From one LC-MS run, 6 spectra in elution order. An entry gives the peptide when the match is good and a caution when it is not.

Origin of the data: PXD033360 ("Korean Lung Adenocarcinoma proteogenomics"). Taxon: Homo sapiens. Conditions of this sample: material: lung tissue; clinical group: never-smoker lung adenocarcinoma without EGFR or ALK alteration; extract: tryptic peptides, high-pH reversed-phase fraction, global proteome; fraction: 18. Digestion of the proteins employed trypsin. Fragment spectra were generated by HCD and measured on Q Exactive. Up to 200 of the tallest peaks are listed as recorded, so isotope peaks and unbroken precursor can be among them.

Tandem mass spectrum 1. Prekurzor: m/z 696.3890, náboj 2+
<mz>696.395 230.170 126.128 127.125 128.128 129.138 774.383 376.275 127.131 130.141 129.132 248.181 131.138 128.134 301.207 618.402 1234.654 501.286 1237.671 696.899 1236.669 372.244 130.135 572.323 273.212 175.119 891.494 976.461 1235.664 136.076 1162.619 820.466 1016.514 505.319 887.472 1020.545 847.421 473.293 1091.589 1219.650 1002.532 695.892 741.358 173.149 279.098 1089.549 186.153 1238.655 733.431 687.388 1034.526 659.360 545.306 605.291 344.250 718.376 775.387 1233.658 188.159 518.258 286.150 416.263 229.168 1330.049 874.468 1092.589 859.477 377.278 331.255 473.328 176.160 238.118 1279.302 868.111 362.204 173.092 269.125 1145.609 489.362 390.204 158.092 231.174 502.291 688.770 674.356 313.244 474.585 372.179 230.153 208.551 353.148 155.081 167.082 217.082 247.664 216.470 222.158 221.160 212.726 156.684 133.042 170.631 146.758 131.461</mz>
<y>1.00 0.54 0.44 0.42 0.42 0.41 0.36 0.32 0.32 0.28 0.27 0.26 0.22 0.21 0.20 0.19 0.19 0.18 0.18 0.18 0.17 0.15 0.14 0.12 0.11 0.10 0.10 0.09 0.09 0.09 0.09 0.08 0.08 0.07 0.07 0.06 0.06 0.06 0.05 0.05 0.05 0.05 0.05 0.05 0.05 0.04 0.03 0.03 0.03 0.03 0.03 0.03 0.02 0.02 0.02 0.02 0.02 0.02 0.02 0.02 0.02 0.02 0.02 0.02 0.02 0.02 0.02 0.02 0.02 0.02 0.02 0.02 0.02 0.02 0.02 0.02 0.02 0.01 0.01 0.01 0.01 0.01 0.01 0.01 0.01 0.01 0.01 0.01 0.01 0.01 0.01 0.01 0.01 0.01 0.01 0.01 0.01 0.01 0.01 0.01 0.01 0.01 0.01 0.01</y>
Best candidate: [TMT6plex]-AAQ[Deamidated]ASDLEK[TMT6plex] (prob. 0.99)
Formula: C54[13C]8H104N12[15N]2O21; Source protein: Transaldolase (TALDO1, P37837)
Ion assignments:
696.395: precursor^2
230.170: intact tag
126.128: reporter ion
127.125: reporter ion
128.128: reporter ion
129.138: reporter ion
774.383: b6
376.275: y1
127.131: reporter ion
130.141: reporter ion
129.132: reporter ion
131.138: reporter ion
128.134: reporter ion
301.207: b1
618.402: y3
501.286: b3
696.899: precursor^2 M+1
372.244: b2
130.135: reporter ion
572.323: b4
273.212: a1
891.494: y6
820.466: y5
1016.514: b8
505.319: y2
887.472: b7
1020.545: y7
473.293: a3
1091.589: y8
1002.532: y7-H2O
733.431: y4
687.388: precursor-H2O^2
659.360: b5
344.250: a2
775.387: b6 M+1
874.468: y6-NH3
1092.589: y8 M+1
859.477: a7
377.278: y1 M+1
231.174: intact tag M+1
502.291: b3 M+1

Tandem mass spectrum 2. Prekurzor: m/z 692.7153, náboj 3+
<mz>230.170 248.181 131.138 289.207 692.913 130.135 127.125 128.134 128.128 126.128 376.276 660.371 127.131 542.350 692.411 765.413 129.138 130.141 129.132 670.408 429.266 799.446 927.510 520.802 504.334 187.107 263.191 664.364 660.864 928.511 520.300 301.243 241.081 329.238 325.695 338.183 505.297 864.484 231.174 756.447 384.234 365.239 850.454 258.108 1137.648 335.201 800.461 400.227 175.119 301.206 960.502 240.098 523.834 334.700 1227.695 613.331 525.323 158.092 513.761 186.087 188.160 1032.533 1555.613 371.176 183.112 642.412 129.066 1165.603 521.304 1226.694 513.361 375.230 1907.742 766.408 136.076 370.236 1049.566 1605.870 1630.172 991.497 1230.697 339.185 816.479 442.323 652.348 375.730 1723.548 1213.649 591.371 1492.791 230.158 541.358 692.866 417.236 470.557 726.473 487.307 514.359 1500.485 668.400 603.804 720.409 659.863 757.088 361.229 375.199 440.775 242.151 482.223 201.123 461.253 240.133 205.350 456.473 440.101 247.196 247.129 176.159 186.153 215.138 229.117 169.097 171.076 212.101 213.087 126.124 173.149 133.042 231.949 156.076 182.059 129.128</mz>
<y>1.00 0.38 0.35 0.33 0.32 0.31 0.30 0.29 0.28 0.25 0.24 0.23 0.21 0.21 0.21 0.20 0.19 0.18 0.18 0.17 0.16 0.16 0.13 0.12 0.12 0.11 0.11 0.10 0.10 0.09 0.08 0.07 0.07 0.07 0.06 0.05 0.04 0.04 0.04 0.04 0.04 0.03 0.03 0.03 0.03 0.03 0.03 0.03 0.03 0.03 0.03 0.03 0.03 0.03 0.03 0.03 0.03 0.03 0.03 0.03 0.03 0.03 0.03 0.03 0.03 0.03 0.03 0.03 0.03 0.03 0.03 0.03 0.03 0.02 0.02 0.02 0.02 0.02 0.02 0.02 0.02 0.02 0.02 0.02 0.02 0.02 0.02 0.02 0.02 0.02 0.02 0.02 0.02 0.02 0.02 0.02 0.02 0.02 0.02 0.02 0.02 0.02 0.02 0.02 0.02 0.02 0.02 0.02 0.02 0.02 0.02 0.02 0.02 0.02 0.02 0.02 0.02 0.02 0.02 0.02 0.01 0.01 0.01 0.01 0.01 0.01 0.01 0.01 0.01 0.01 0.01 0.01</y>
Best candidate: [TMT6plex]-AQLQEQVGQVTC[Carbamidomethyl]QK[TMT6plex] at M+1 (prob. 0.99)
Formula: C82[13C]8H153N23[15N]2O28S; Source protein: Ciliary rootlet coiled-coil protein 2 (CROCC2, H7BZ55)
Ion assignments:
230.170: intact tag
131.138: reporter ion
130.135: reporter ion
127.125: reporter ion
128.134: reporter ion
128.128: reporter ion
126.128: reporter ion
376.276: y1
127.131: reporter ion
542.350: b3
765.413: y4
129.138: reporter ion
130.141: reporter ion
129.132: reporter ion
670.408: b4
429.266: b2
799.446: b5
927.510: b6
504.334: y2
664.364: y3
928.511: b6 M+1
864.484: y5
231.174: intact tag M+1
301.206: b1
525.323: b3-NH3
1032.533: y7-NH3
642.412: a4
1049.566: y7
487.307: y2-NH3
126.124: reporter ion
133.042: imm. C(cam)
129.128: reporter ion

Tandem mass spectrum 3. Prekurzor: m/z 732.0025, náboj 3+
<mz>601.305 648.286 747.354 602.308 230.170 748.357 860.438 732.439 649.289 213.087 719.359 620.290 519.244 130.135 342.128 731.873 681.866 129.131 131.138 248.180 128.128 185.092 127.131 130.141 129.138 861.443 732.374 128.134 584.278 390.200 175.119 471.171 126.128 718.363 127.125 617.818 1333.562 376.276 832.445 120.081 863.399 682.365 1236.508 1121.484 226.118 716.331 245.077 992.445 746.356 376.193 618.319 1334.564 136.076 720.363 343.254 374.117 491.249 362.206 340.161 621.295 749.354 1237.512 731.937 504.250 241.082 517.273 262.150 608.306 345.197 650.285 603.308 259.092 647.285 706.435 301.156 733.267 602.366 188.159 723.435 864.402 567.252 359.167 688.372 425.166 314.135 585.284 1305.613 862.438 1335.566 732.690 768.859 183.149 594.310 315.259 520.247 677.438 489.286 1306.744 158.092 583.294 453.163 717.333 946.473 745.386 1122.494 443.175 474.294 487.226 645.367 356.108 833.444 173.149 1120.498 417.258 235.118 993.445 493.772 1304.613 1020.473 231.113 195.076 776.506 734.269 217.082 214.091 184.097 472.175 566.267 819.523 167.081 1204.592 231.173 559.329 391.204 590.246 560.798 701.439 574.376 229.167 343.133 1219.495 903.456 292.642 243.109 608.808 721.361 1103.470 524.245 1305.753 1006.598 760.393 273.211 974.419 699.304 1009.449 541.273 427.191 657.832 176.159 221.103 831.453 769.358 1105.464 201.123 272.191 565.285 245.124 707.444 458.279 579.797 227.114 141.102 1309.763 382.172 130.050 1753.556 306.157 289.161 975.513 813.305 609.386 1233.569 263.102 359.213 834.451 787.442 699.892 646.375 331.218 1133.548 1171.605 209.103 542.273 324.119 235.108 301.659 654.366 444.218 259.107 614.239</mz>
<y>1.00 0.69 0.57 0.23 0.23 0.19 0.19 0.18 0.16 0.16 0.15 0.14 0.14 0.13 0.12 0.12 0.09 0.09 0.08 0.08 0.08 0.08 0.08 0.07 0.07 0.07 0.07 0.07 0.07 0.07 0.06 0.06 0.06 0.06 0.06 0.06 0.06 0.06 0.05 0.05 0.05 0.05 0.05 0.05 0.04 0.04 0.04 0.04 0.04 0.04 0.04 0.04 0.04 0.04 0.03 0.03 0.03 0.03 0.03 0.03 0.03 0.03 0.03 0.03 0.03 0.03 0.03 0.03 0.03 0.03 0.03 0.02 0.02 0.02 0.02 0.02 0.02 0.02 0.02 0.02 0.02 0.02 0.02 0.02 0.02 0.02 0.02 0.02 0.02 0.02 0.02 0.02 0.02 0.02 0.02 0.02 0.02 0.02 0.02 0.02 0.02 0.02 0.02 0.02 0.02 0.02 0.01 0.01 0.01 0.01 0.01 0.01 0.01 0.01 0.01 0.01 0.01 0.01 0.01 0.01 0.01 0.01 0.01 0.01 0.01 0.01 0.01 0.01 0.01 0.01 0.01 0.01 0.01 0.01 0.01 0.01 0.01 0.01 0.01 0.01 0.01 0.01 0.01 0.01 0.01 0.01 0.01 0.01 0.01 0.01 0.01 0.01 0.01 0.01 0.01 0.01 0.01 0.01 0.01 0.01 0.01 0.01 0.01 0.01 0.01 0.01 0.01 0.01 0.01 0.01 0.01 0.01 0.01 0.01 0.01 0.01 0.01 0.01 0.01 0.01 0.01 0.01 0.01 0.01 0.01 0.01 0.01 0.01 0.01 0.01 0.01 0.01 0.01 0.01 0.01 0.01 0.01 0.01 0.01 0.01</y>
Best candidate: [TMT6plex]-C[Carbamidomethyl]EEVIPDEEFDPQNSR at M+1 (prob. 0.99)
Formula: C89[13C]4H142N23[15N]O35S; Source protein: Latent-transforming growth factor beta-binding protein 2 (LTBP2, Q14767)
Ion assignments:
601.305: y5
648.286: b3
747.354: b4
602.308: y5 M+1
230.170: intact tag
748.357: b4 M+1
860.438: b5
649.289: b3 M+1
213.087: int. PD
719.359: a4
620.290: a3
519.244: b2
130.135: reporter ion
342.128: int. PDE
129.131: reporter ion
131.138: reporter ion
128.128: reporter ion
185.092: int. PD-CO
127.131: reporter ion
130.141: reporter ion
129.138: reporter ion
861.443: b5 M+1
128.134: reporter ion
584.278: y5-NH3
390.200: b1
175.119: y1
471.171: int. PDEE
126.128: reporter ion
127.125: reporter ion
1333.562: y11
832.445: a5
120.081: imm. F
863.399: y7
1236.508: y10
1121.484: y9
226.118: int. PQ
716.331: y6
245.077: int. DE
992.445: y8
376.193: y3
1334.564: y11 M+1
720.363: a4 M+1
374.117: int. DEE
491.249: a2
362.206: a1
340.161: int. PQN
621.295: a3 M+1
749.354: b4 M+2
1237.512: y10 M+1
504.250: y4
241.082: int. EE-H2O
262.150: y2
603.308: y5 M+2
259.092: int. EE
301.156: y5^2
733.267: int. PDEEFD
864.402: y7 M+1
359.167: y3-NH3
585.284: y5-NH3 M+1
1335.566: y11 M+2
520.247: b2 M+1
158.092: y1-NH3
583.294: y5-H2O
717.333: y6 M+1
1122.494: y9 M+1
487.226: y4-NH3
356.108: int. DEE-H2O
833.444: a5 M+1
993.445: y8 M+1
734.269: int. PDEEFD M+1
217.082: int. DE-CO
214.091: int. PD M+1
472.175: int. PDEE M+1
231.173: intact tag M+1
391.204: b1 M+1
343.133: int. PDE M+1
1219.495: y10-NH3
292.642: y5-NH3^2
243.109: int. QN
721.361: a4 M+2
1103.470: y9-H2O
699.304: y6-NH3
427.191: int. PQNS
245.124: y2-NH3
263.102: int. FD
834.451: a5 M+2
324.119: int. PDE-H2O
235.108: int. FD-CO
301.659: y5^2 M+1

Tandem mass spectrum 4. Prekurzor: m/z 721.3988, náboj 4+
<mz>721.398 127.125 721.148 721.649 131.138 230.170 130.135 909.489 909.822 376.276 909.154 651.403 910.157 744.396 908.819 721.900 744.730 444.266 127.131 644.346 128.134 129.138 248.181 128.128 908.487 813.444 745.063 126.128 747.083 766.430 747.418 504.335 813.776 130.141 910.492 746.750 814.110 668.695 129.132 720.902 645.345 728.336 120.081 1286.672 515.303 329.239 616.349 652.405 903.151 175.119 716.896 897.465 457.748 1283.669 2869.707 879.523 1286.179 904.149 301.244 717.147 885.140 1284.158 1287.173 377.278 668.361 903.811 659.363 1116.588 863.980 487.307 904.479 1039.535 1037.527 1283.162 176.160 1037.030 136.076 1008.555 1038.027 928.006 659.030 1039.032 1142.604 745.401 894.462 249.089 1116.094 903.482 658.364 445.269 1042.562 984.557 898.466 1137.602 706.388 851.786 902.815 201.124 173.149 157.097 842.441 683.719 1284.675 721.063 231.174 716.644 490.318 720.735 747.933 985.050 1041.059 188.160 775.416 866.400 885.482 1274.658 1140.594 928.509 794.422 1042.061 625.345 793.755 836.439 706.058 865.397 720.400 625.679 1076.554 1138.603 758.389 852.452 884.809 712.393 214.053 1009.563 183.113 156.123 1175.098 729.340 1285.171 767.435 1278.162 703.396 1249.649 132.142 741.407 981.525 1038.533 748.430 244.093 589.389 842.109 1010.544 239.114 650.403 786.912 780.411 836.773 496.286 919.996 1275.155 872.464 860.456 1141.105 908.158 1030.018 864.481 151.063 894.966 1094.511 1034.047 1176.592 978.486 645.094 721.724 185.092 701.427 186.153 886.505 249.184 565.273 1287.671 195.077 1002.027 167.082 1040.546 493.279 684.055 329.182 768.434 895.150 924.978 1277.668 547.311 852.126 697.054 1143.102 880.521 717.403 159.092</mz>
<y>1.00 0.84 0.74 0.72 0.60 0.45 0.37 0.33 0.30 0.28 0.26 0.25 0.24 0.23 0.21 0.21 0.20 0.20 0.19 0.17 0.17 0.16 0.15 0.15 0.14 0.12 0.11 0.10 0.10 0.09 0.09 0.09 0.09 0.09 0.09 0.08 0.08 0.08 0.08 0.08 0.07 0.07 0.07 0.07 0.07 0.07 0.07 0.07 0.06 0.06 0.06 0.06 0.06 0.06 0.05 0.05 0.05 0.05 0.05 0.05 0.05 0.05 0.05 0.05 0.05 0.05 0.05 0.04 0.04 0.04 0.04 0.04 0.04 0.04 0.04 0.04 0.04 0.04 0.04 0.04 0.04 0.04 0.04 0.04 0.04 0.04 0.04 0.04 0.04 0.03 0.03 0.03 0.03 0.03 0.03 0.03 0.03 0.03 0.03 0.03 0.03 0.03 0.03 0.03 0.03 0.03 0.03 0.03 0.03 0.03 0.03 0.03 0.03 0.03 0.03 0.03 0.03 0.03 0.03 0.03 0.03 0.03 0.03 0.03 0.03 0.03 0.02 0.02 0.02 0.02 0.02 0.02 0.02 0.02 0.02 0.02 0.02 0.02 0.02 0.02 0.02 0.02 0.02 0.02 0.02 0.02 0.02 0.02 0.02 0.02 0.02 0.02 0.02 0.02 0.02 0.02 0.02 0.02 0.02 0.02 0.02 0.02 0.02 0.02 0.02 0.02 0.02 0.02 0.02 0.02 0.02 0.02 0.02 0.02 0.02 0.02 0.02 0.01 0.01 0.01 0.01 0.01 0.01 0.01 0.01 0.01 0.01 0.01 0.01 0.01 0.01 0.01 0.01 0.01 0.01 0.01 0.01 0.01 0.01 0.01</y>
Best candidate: [TMT6plex]-VDAENRLQTMK[TMT6plex]EELDFQK[TMT6plex] at M+1 (prob. 0.99)
Formula: C117[13C]12H212N29[15N]3O39S; Source protein: Prelamin-A/C (LMNA, P02545)
Ion assignments:
721.398: precursor^4 M+1
127.125: reporter ion
721.148: precursor^4
721.649: precursor^4 M+2
131.138: reporter ion
230.170: intact tag
130.135: reporter ion
376.276: y1
651.403: y3
744.396: b15^3
721.900: precursor^4 M+3
744.730: b15^3 M+1
444.266: b2
127.131: reporter ion
644.346: b4
128.134: reporter ion
129.138: reporter ion
128.128: reporter ion
745.063: b15^3 M+2
126.128: reporter ion
747.083: y14^3 M+1
766.430: y4
747.418: y14^3 M+2
504.335: y2
130.141: reporter ion
746.750: y14^3
668.695: b13^3 M+1
129.132: reporter ion
645.345: b4 M+1
120.081: imm. F
515.303: b3
329.239: b1
616.349: a4
652.405: y3 M+1
716.896: precursor-NH3^4
897.465: b6-NH3
457.748: b6^2
879.523: y5
301.244: a1
717.147: precursor-NH3^4 M+1
377.278: y1 M+1
668.361: b13^3
1116.588: b15^2 M+1
863.980: y10^2
487.307: a3
1008.555: y6
928.006: y11^2
745.401: b15^3 M+3
1116.094: b15^2
445.269: b2 M+1
984.557: y12^2
898.466: b6-NH3 M+1
1137.602: y7
706.388: b14^3 M+1
851.786: y17^3
231.174: intact tag M+1
716.644: precursor-H2O^4
747.933: y8^2
985.050: y12^2 M+1
928.509: y11^2 M+1
625.345: b12^3
706.058: b14^3
625.679: b12^3 M+1
1138.603: y7 M+1
758.389: b5
1009.563: y6 M+1
767.435: y4 M+1
132.142: reporter ion M+1
748.430: y8^2 M+1
244.093: int. EN
1010.544: b7-NH3
864.481: y10^2 M+1
1002.027: b13^2
768.434: y4 M+2
852.126: y17^3 M+1
880.521: y5 M+1
717.403: precursor-NH3^4 M+2

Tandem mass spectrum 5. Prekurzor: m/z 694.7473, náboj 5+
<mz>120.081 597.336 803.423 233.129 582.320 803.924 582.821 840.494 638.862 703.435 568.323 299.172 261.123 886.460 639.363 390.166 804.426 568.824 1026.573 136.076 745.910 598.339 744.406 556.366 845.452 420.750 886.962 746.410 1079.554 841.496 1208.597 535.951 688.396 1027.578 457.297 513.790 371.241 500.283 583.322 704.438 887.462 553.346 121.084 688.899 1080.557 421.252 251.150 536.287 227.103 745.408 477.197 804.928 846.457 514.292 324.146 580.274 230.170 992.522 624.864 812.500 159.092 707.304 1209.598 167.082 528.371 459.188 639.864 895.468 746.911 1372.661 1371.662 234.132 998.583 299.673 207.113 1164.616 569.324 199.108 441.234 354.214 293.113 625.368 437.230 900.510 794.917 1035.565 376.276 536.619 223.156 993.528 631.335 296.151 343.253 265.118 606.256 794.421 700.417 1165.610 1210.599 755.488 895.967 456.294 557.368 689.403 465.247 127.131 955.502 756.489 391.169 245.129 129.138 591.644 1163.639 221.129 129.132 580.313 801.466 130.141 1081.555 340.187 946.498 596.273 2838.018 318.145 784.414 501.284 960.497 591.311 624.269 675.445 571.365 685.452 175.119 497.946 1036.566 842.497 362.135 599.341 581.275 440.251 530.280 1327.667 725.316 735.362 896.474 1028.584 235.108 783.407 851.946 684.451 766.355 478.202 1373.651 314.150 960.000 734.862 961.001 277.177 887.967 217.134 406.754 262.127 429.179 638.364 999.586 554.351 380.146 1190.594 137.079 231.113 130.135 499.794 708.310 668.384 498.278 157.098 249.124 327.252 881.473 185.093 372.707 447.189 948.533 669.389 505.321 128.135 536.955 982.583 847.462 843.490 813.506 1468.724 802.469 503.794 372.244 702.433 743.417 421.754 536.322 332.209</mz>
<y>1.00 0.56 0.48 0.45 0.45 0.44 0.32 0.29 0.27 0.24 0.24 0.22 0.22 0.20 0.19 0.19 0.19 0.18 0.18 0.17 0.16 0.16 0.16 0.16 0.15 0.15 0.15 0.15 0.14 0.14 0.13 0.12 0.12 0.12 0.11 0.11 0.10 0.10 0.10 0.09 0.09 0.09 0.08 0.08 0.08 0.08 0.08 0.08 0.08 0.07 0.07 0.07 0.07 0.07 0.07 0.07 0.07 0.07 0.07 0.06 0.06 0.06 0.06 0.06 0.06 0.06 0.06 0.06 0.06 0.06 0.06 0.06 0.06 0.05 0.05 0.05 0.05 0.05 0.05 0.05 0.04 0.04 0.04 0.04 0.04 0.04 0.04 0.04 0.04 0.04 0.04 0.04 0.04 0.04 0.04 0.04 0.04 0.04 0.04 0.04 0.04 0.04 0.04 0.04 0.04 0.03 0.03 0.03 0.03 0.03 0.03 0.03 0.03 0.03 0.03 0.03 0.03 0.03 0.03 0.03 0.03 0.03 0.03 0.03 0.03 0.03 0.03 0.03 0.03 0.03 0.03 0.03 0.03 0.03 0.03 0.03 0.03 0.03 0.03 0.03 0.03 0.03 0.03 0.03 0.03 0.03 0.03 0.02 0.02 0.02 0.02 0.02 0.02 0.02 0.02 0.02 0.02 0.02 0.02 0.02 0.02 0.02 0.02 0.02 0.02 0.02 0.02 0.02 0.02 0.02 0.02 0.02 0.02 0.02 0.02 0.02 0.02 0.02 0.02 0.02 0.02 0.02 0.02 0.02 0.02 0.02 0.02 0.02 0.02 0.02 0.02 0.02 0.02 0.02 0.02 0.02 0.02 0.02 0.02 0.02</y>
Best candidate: [TMT6plex]-LNVFHWHLVDDPSFPYESFTFPELM[Oxidation]R at M+1 (prob. 0.75) or [TMT6plex]-LNVFHWHLVDDPSFP[Oxidation]YESFTFPELMR at M+1 (prob. 0.10) or [TMT6plex]-LNVFHWHLVDDPSFPYESFTFP[Oxidation]ELMR at M+1 (prob. 0.10)
Source protein: Beta-hexosaminidase subunit alpha (HEXA, P06865)
Ion assignments (best match):
120.081: imm. F
597.336: y5-CH4SO
803.423: b11^2
233.129: int. PY-CO
582.320: b7^2
803.924: b11^2 M+1
582.821: b7^2 M+1
840.494: b5
638.862: b8^2
703.435: b4
261.123: int. PY
886.460: b13-H2O^2
639.363: b8^2 M+1
390.166: int. PYE
804.426: b11^2 M+2
1026.573: b6
136.076: imm. Y
745.910: b10^2
598.339: y5-CH4SO M+1
744.406: y6-CH4SO
556.366: b3
845.452: y7-CH4SO
420.750: b5^2
886.962: b13-H2O^2 M+1
746.410: b10^2 M+1
1079.554: y9-CH4SO
841.496: b5 M+1
1208.597: y10-CH4SO
535.951: b11^3
688.396: b9^2
1027.578: b6 M+1
457.297: b2
513.790: b6^2
371.241: y3-CH4SO
500.283: y4-CH4SO
583.322: b7^2 M+2
704.438: b4 M+1
887.462: b13-H2O^2 M+2
121.084: imm. F M+1
688.899: b9^2 M+1
1080.557: y9-CH4SO M+1
421.252: b5^2 M+1
251.150: int. HL
536.287: b11^3 M+1
227.103: int. PE
745.408: y6-CH4SO M+1
477.197: int. PYES
804.928: b11^2 M+3
846.457: y7-CH4SO M+1
514.292: b6^2 M+1
324.146: int. HW
230.170: intact tag
992.522: y8-CH4SO
812.500: a5
159.092: imm. W
1209.598: y10-CH4SO M+1
167.082: int. PS-H2O
528.371: a3
639.864: b8^2 M+2
895.468: b13^2
746.911: b10^2 M+2
1372.661: y11-CH4SO M+1
1371.662: y11-CH4SO
234.132: int. PY-CO M+1
998.583: a6
207.113: int. SF-CO
199.108: int. PE-CO
293.113: int. YE
437.230: int. WHL
794.917: b11-NH3^2
536.619: b11^3 M+2
223.156: int. HL-CO
993.528: y8-CH4SO M+1
296.151: int. HW-CO
343.253: b1
265.118: int. YE-CO
794.421: b11-H2O^2
1210.599: y10-CH4SO M+2
895.967: b13^2 M+1
557.368: b3 M+1
689.403: b9^2 M+2
465.247: int. HLVD
127.131: reporter ion
391.169: int. PYE M+1
245.129: int. FP
129.138: reporter ion
1163.639: b7
221.129: int. FT-CO
129.132: reporter ion
130.141: reporter ion
1081.555: y9-CH4SO M+2
340.187: int. PEL
501.284: y4-CH4SO M+1
960.497: b14-H2O^2 M+1
624.269: int. PYESF
175.119: y1
842.497: b5 M+2
362.135: int. YES-H2O
599.341: y5-CH4SO M+2
725.316: int. PYESFT
896.474: b13^2 M+2
1028.584: b6 M+2
235.108: int. SF
851.946: b12^2
478.202: int. PYES M+1
960.000: b14-H2O^2
961.001: b14-H2O^2 M+2
887.967: b13-H2O^2 M+3
217.134: int. FP-CO
262.127: int. PY M+1
999.586: a6 M+1
380.146: int. YES
137.079: imm. Y M+1
231.113: int. FT-H2O
130.135: reporter ion
157.098: int. PS-CO
249.124: int. FT
185.093: int. PS
447.189: int. DPSF
128.135: reporter ion
536.955: b11^3 M+3
847.462: y7-CH4SO M+2
813.506: a5 M+1
372.244: y3-CH4SO M+1
421.754: b5^2 M+2

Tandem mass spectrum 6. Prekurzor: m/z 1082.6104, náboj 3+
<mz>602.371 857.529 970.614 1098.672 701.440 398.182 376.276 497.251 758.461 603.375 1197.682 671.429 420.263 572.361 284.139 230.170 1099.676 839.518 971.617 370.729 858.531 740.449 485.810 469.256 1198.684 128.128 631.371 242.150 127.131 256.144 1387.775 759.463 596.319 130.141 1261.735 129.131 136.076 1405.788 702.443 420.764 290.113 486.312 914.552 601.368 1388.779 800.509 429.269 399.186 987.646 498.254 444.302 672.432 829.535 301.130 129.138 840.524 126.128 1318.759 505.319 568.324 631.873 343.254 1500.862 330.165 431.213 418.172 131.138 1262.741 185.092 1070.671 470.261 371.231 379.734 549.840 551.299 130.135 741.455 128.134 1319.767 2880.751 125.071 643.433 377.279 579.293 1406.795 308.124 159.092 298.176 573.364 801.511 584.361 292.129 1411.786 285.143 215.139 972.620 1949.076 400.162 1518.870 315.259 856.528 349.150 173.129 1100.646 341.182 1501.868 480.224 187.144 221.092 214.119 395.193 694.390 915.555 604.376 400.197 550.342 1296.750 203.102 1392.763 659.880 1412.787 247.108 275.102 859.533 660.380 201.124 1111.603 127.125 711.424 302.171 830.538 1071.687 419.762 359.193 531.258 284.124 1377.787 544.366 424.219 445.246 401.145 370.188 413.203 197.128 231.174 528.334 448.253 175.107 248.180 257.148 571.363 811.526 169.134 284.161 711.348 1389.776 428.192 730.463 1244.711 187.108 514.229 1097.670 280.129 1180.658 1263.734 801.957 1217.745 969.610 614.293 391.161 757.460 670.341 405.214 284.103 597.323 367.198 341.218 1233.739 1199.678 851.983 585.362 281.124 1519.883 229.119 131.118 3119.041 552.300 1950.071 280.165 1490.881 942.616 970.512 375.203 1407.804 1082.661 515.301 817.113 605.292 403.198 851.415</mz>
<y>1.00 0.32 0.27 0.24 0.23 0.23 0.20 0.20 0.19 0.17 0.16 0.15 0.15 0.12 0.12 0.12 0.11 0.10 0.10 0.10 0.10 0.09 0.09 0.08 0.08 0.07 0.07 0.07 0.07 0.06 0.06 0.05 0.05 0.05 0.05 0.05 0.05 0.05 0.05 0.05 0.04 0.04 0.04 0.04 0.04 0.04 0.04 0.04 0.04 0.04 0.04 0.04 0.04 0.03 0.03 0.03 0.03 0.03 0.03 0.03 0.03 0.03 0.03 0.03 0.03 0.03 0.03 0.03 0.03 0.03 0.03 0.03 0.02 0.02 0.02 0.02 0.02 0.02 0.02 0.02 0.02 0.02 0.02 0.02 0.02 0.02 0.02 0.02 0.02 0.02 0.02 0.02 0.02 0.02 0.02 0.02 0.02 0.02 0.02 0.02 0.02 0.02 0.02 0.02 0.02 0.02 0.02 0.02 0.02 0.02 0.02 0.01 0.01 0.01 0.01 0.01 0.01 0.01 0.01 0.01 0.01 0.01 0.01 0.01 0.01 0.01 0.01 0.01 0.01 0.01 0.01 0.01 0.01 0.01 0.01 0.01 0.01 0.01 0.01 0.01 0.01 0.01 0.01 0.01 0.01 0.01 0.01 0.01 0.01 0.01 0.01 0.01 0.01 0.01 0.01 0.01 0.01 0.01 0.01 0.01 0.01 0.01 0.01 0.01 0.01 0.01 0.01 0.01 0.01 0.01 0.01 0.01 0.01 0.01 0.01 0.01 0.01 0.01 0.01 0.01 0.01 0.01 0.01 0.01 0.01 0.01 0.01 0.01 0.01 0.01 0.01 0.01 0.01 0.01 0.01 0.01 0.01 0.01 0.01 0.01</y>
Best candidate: [TMT6plex]-LTQVSVLQYGSITTIDVPWNVVPEK[TMT6plex] at M+1 (prob. 0.99)
Formula: C144[13C]8H244N32[15N]2O43; Source protein: von Willebrand factor (VWF, P04275)
Ion assignments:
602.371: y3
857.529: b6
970.614: b7
1098.672: b8
701.440: y4
398.182: int. PWN
376.276: y1
497.251: int. VPWN
758.461: b5
603.375: y3 M+1
1197.682: y8
671.429: b4
572.361: b3
284.139: int. PW
230.170: intact tag
1099.676: b8 M+1
839.518: b6-H2O
971.617: b7 M+1
858.531: b6 M+1
740.449: b5-H2O
1198.684: y8 M+1
128.128: reporter ion
242.150: int. LQ
127.131: reporter ion
256.144: int. PW-CO
1387.775: b11-H2O
759.463: b5 M+1
596.319: int. PWNVV
130.141: reporter ion
1261.735: b9
129.131: reporter ion
136.076: imm. Y
1405.788: b11
702.443: y4 M+1
290.113: int. YGS-H2O
914.552: y6
1388.779: b11-H2O M+1
800.509: y5
429.269: int. ITTI
399.186: int. PWN M+1
498.254: int. VPWN M+1
444.302: b2
672.432: b4 M+1
829.535: a6
301.130: int. WN
129.138: reporter ion
840.524: b6-H2O M+1
126.128: reporter ion
1318.759: b10
505.319: y2
343.254: b1
1500.862: b12-H2O
330.165: int. TID
431.213: int. TTID
131.138: reporter ion
1262.741: b9 M+1
185.092: int. TT-H2O
1070.671: a8
130.135: reporter ion
741.455: b5-H2O M+1
128.134: reporter ion
1319.767: b10 M+1
643.433: a4
377.279: y1 M+1
1406.795: b11 M+1
308.124: int. YGS
159.092: imm. W
573.364: b3 M+1
801.511: y5 M+1
584.361: y3-H2O
292.129: int. QY
1411.786: y10
285.143: int. PW M+1
215.139: int. IT
972.620: b7 M+2
1949.076: b16
1518.870: b12
315.259: a1
349.150: int. QYG
173.129: int. SI-CO
1501.868: b12-H2O M+1
187.144: int. IT-CO
221.092: int. YG
214.119: int. NV
915.555: y6 M+1
604.376: y3 M+2
400.197: int. WNV
1296.750: y9
203.102: int. TT
1392.763: y23-NH3^2
1412.787: y10 M+1
859.533: b6 M+2
201.124: int. SI
127.125: reporter ion
302.171: int. SIT
830.538: a6 M+1
359.193: int. GSIT
1377.787: a11
544.366: a3
197.128: int. VP
231.174: intact tag M+1
175.107: int. TT-CO
257.148: int. PW-CO M+1
169.134: int. VP-CO
284.161: int. SIT-H2O
1389.776: b11-H2O M+2
730.463: a5
1244.711: b9-NH3
187.108: int. VS
1180.658: y8-NH3
1263.734: b9 M+2
405.214: int. LQY
597.323: int. PWNVV M+1
341.218: int. VLQ
1233.739: a9
1199.678: y8 M+2
585.362: y3-H2O M+1
1519.883: b12 M+1
229.119: int. ID
1950.071: b16 M+1
1490.881: a12
942.616: a7
1407.804: b11 M+2